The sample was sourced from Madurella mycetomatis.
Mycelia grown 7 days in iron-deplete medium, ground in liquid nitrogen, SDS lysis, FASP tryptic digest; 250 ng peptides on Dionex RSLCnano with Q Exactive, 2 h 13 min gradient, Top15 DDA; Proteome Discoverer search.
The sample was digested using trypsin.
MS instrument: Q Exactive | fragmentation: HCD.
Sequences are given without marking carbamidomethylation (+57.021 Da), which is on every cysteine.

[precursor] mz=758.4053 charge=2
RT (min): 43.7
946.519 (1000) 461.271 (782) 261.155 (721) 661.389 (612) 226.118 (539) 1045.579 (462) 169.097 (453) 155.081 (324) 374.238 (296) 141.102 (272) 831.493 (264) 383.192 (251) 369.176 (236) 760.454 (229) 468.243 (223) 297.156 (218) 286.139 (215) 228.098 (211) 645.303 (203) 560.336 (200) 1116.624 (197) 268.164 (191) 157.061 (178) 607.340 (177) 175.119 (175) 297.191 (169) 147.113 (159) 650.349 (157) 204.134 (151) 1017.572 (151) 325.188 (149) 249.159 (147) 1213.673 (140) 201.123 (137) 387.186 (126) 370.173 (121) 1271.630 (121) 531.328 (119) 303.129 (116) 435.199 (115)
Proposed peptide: SSAGPAVDAVTVSIGGK (prob. 99%)
Mods: none; Chemical formula: C64H110N18O24; Theoretical neutral mass: 1514.7940 Da; Error: +1.3 ppm; Matched intensity: 82%; Bond coverage: 13 of 16; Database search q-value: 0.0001; Protein's organism: Madurella mycetomatis; Residues the ladder does not order: S1-G4
Marked peaks: y1+ 147.113; y2+ 204.134; y3+ 261.155; y4+ 374.238; y5+ 461.271; y6+ 560.336; y7+ 661.389; y8+ 760.454; y9+ 831.493; y10+ 946.519; y11+ 1045.579; y12+ 1116.624; y13+ 1213.673; y13++ 607.340; b4+ 303.129; b2-H2O+ 157.061; b3-H2O+ 228.098; int PA-CO 141.102; int GP 155.081; int PA 169.097; int VT 201.123; int AGP 226.118; int PAV 268.164; int AVD 286.139; int AGPA 297.156; int GPAV 325.188; int PAVD 383.192; int DAVT 387.186